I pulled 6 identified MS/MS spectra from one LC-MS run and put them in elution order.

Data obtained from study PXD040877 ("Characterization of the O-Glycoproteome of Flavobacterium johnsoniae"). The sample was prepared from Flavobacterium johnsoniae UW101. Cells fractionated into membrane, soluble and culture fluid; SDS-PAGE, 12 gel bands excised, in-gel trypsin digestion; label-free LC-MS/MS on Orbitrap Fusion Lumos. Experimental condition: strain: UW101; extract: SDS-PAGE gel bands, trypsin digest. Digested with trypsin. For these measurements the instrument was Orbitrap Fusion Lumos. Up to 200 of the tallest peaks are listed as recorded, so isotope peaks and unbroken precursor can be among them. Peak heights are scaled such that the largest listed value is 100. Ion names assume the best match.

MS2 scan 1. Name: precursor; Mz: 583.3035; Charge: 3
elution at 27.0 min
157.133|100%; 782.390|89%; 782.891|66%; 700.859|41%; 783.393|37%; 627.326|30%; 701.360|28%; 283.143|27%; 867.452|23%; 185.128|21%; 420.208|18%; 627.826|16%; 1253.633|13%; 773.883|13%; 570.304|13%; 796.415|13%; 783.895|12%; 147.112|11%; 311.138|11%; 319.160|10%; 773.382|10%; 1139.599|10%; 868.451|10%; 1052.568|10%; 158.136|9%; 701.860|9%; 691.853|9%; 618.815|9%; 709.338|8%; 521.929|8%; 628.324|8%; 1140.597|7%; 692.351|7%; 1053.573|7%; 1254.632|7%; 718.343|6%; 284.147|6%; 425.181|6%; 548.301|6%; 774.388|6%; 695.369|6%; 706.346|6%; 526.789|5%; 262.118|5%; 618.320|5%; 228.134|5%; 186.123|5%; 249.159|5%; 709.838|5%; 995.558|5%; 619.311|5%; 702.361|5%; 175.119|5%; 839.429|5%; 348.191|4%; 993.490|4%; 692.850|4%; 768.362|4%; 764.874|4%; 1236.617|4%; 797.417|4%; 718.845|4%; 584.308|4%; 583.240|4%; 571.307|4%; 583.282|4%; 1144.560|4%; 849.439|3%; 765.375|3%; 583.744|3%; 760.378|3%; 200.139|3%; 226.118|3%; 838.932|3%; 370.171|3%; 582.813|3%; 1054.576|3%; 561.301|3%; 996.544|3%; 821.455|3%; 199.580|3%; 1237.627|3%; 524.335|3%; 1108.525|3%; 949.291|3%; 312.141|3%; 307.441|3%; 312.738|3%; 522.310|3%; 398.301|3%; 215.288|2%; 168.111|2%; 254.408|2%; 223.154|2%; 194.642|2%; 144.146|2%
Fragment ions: y(1) at 147.11, y(3) at 319.16, y(4) at 420.21, y(5) at 548.30, y(6) at 695.37, y(7) at 796.42, y(8) at 867.45, y(10) at 1052.57, y(10)²⁺ at 526.79, y(11) at 1139.60, y(11)²⁺ at 570.30, y(12) at 1253.63, y(12)²⁺ at 627.33, y(13)²⁺ at 700.86, y(14)²⁺ at 782.39, y(14)³⁺ at 521.93, y(15)²⁺ at 838.93, b(2) at 185.13, b(3) at 348.19, y(8)-H2O at 849.44, y(11)-H2O²⁺ at 561.30, y(12)-NH3 at 1236.62, y(12)-H2O²⁺ at 618.32, y(12)-NH3²⁺ at 618.82, y(13)-H2O²⁺ at 691.85, y(14)-H2O²⁺ at 773.38, y(14)-NH3²⁺ at 773.88, a(2) at 157.13, internal GK at 186.12, internal KA at 200.14, internal FN at 262.12, internal YF-CO at 283.14, internal YF at 311.14, internal YFN at 425.18, a(2) 13C at 158.14, internal YF-CO 13C at 284.15, internal YF 13C at 312.14, y(12)-NH3²⁺ 13C at 619.31, y(12)²⁺ 13C at 627.83, y(12)²⁺ 13C2 at 628.32, y(13)-H2O²⁺ 13C at 692.35, y(13)-H2O²⁺ 13C2 at 692.85, y(13)²⁺ 13C at 701.36, y(13)²⁺ 13C2 at 701.86, y(13)²⁺ 13C3 at 702.36, y(14)-NH3²⁺ 13C at 774.39, y(14)²⁺ 13C at 782.89, y(14)²⁺ 13C2 at 783.39, y(14)²⁺ 13C3 at 783.90, y(7) 13C at 797.42, y(15)²⁺ 13C at 839.43, y(8) 13C at 868.45, y(10) 13C at 1053.57, y(10) 13C2 at 1054.58, y(11) 13C at 1140.60, y(12)-NH3 13C at 1237.63, y(12) 13C at 1254.63
Candidate: AIYFNSGKATFKTGDK
Certainty: confident
Lower-ranked matches: nothing close
Modifications: none
Molecular formula: C80H122N20O24
Species: Flavobacterium johnsoniae
Order not fixed by the main ion series: G7-K8, G14-D15

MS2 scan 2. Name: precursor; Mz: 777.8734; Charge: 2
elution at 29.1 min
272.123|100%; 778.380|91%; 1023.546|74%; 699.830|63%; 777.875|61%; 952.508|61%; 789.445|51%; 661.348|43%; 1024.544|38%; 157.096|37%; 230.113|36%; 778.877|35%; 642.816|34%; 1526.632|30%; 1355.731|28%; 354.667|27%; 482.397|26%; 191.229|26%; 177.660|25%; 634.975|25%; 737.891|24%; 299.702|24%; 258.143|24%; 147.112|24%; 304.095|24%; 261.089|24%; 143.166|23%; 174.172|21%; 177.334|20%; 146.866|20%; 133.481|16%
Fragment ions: y(1) at 147.11, y(6) at 661.35, y(7) at 789.45, y(8) at 952.51, y(9) at 1023.55, y(12)²⁺ at 699.83, b(2) at 157.10, b(3) at 272.12, y(2)-NH3 at 258.14, p²⁺ at 777.88, internal ME at 261.09, p²⁺ 13C at 778.38, p²⁺ 13C2 at 778.88, y(9) 13C at 1024.54
Candidate: GVDMEAYKAEVSQK
Certainty: confident
Lower-ranked matches: nothing close
Modifications: none
Molecular formula: C66H107N17O24S
Species: Flavobacterium johnsoniae
Order not fixed by the main ion series: G1-V2, M4-E5, A9-Q13

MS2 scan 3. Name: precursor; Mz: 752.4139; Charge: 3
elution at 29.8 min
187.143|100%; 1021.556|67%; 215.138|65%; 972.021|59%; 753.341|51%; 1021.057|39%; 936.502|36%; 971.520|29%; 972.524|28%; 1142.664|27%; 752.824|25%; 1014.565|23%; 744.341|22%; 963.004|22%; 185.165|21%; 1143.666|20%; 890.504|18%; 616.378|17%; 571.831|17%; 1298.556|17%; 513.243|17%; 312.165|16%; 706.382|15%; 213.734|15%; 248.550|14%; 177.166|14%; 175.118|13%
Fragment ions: y(1) at 175.12, y(5) at 616.38, y(9) at 1014.57, y(10) at 1142.66, y(10)²⁺ at 571.83, y(17)²⁺ at 971.52, y(18)²⁺ at 1021.06, b(2) at 215.14, y(17)-NH3²⁺ at 963.00, a(2) at 187.14, y(17)²⁺ 13C at 972.02, y(17)²⁺ 13C2 at 972.52, y(18)²⁺ 13C at 1021.56, y(10) 13C at 1143.67
Candidate: TLVAENDELKKQNGVLTVQR
Certainty: probable
Lower-ranked matches: nothing close
Modifications: none
Molecular formula: C96H167N29O33
Species: Flavobacterium johnsoniae
Order not fixed by the main ion series: T1-L2, A4-K10, Q12-V15, L16-Q19

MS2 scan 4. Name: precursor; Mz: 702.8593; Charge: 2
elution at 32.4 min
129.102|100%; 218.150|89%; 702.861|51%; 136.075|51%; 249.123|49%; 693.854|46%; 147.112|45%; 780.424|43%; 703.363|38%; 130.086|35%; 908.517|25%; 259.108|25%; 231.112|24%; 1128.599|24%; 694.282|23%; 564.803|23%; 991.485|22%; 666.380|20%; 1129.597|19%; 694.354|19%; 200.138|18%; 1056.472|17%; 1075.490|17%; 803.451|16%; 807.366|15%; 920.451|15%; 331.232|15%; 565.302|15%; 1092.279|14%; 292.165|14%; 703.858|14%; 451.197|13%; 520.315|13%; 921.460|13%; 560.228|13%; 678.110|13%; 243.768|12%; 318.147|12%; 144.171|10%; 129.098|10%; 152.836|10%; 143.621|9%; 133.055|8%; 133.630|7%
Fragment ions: y(1) at 147.11, y(2) at 218.15, y(3) at 331.23, y(6) at 666.38, y(7) at 780.42, y(8) at 908.52, y(10) at 1128.60, y(10)²⁺ at 564.80, y(1)-H2O at 129.10, y(1)-NH3 at 130.09, y(2)-H2O at 200.14, b(2)-H2O at 259.11, b(9)-H2O at 1056.47, a(2) at 249.12, p-H2O²⁺ at 693.85, p²⁺ at 702.86, internal YK at 292.17, immonium Y at 136.08, y(10)²⁺ 13C at 565.30, p-H2O²⁺ 13C at 694.35, p²⁺ 13C at 703.36, p²⁺ 13C2 at 703.86, y(10) 13C at 1129.60
Candidate: EFGYKNFSTIAK
Certainty: confident
Lower-ranked matches: nothing close
Modifications: none
Molecular formula: C66H97N15O19
Species: Flavobacterium johnsoniae
Order not fixed by the main ion series: E1-F2, G3-Y4, F7-T9

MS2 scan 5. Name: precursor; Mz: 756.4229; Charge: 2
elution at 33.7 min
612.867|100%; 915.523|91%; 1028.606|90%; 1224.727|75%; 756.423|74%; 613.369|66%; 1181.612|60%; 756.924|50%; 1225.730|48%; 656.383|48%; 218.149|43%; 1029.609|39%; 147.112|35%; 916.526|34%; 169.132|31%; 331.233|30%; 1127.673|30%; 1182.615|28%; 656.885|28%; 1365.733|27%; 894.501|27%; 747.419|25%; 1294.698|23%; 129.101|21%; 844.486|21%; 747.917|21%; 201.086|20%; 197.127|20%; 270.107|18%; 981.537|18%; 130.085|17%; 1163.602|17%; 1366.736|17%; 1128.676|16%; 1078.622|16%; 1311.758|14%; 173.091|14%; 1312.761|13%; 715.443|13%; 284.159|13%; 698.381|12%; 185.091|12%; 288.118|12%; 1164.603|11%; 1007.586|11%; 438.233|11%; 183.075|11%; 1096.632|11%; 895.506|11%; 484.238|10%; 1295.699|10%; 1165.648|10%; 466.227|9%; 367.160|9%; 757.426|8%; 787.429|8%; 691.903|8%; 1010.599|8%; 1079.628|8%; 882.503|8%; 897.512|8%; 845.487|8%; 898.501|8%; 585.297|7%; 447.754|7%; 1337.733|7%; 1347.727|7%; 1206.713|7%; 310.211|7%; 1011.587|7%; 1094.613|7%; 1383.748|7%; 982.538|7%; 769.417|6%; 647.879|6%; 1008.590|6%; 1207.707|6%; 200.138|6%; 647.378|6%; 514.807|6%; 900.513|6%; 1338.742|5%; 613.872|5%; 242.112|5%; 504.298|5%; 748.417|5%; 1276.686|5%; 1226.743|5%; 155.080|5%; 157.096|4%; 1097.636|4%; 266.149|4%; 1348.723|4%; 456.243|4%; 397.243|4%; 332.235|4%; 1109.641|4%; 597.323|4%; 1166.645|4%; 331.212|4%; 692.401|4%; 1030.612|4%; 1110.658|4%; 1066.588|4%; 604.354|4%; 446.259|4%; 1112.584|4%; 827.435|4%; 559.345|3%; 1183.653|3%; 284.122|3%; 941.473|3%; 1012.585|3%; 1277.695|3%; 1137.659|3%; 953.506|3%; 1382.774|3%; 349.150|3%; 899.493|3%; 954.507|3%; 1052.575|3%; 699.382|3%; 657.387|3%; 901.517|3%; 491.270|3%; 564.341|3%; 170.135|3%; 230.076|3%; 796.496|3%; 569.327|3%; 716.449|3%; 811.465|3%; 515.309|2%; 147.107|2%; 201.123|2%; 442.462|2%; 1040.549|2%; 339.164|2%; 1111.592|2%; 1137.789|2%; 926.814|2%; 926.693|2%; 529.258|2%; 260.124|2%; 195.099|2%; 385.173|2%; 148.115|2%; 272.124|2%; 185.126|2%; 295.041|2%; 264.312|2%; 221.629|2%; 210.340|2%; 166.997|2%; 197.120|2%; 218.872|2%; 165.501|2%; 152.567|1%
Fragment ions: y(1) at 147.11, y(2) at 218.15, y(3) at 331.23, y(4) at 446.26, y(5) at 559.35, y(6) at 715.44, y(7) at 844.49, y(8) at 915.52, y(9) at 1028.61, y(9)²⁺ at 514.81, y(10) at 1127.67, y(10)²⁺ at 564.34, y(11) at 1224.73, y(11)²⁺ at 612.87, y(12) at 1311.76, y(12)²⁺ at 656.38, y(13)²⁺ at 691.90, b(2) at 201.09, b(3) at 288.12, b(4) at 385.17, b(5) at 484.24, b(6) at 597.32, b(9) at 953.51, b(10) at 1066.59, b(11) at 1181.61, b(12) at 1294.70, b(13) at 1365.73, y(1)-H2O at 129.10, y(1)-NH3 at 130.09, y(2)-H2O at 200.14, y(2)-NH3 at 201.12, y(8)-H2O at 897.51, y(8)-NH3 at 898.50, y(9)-H2O at 1010.60, y(9)-NH3 at 1011.59, y(11)-H2O at 1206.71, y(11)-NH3²⁺ at 604.35, y(12)-H2O²⁺ at 647.38, b(2)-H2O at 183.08, b(3)-H2O at 270.11, b(4)-H2O at 367.16, b(5)-H2O at 466.23, b(11)-H2O at 1163.60, b(12)-H2O at 1276.69, b(13)-H2O at 1347.73, a(2) at 173.09, a(3) at 260.12, a(5) at 456.24, a(6) at 569.33, a(13) at 1337.73, p-H2O²⁺ at 747.42, p²⁺ at 756.42, internal SP-CO at 157.10, internal PV-CO at 169.13, internal SP at 185.09, internal IA at 185.13, internal PV at 197.13, internal SPV-H2O at 266.15, internal SPV at 284.16, internal PVI at 310.21, internal SPVI at 397.24, y(1) 13C at 148.12, internal PV-CO 13C at 170.14, y(3) 13C at 332.24, y(9)²⁺ 13C at 515.31, y(11)²⁺ 13C at 613.37, y(11)²⁺ 13C2 at 613.87, y(12)-H2O²⁺ 13C at 647.88, y(12)²⁺ 13C at 656.89, y(12)²⁺ 13C2 at 657.39, y(13)²⁺ 13C at 692.40, y(6) 13C at 716.45, p-H2O²⁺ 13C at 747.92, p-H2O²⁺ 13C2 at 748.42, p²⁺ 13C at 756.92, p²⁺ 13C2 at 757.43, y(7) 13C at 845.49, y(8) 13C at 916.53, b(9) 13C at 954.51, y(9)-NH3 13C at 1012.59, y(9) 13C at 1029.61, y(9) 13C2 at 1030.61, y(10) 13C at 1128.68, b(11)-H2O 13C at 1164.60, b(11) 13C at 1182.62, y(11)-H2O 13C at 1207.71, y(11) 13C at 1225.73, y(11) 13C2 at 1226.74, b(12)-H2O 13C at 1277.70, b(12) 13C at 1295.70, y(12) 13C at 1312.76, a(13) 13C at 1338.74, b(13)-H2O 13C at 1348.72, b(13) 13C at 1366.74
Candidate: EASPVIAERLDIAK
Certainty: confident
Lower-ranked matches: nothing close
Modifications: none
Molecular formula: C66H114N18O22
Species: Flavobacterium johnsoniae
Order not fixed by the main ion series: none

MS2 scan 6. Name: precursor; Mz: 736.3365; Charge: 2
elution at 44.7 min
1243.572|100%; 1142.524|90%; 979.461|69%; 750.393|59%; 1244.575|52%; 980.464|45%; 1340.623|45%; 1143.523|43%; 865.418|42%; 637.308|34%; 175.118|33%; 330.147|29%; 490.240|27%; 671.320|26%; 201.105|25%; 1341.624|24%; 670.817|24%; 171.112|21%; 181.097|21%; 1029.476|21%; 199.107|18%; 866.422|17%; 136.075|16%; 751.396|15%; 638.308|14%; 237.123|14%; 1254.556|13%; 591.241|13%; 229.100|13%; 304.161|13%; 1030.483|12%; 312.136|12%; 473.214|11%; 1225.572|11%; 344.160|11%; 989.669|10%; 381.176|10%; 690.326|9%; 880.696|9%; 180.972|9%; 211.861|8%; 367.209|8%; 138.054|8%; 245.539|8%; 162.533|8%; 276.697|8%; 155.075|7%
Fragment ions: y(1) at 175.12, y(2) at 304.16, y(3) at 490.24, y(4) at 637.31, y(5) at 750.39, y(6) at 865.42, y(7) at 979.46, y(8) at 1142.52, y(9) at 1243.57, y(10) at 1340.62, y(10)²⁺ at 670.82, b(2) at 229.10, b(3) at 330.15, y(3)-NH3 at 473.21, y(9)-H2O at 1225.57, b(3)-H2O at 312.14, a(2) at 201.11, internal PT-CO at 171.11, internal PT-H2O at 181.10, internal PT at 199.11, internal PTYND at 591.24, immonium Y at 136.08, y(4) 13C at 638.31, y(10)²⁺ 13C at 671.32, y(5) 13C at 751.40, y(6) 13C at 866.42, y(7) 13C at 980.46, y(8) 13C at 1143.52, y(9) 13C at 1244.58, y(10) 13C at 1341.62
Candidate: MPTYNDLFWER
Certainty: confident
Lower-ranked matches: nothing close
Modifications: none
Molecular formula: C68H94N16O19S
Species: Flavobacterium johnsoniae
Order not fixed by the main ion series: none